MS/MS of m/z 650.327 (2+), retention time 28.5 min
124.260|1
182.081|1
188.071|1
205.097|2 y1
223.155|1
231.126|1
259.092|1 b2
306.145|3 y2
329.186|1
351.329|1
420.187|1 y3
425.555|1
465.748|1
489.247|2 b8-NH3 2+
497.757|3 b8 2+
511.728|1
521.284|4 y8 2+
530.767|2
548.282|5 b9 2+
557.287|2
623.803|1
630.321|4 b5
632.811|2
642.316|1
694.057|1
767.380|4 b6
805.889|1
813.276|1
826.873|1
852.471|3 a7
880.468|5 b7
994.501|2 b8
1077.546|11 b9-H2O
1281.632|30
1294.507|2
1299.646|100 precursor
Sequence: EESRKHINTW [secure]
Modified residues: none
Intensity explained: 72%
Bonds covered: 6 of 9
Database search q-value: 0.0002
Residues the ladder does not order: S3-K5

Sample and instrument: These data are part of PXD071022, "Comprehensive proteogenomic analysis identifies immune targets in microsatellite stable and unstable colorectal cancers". The material is from Homo sapiens. Sample details: material: primary tumor tissue (rectum); clinical group: rectum adenocarcinoma; extract: HLA class I peptides (W6/32 immunoprecipitation). No protease step here; the peptides were measured undigested. The peptides were measured on Orbitrap Ascend.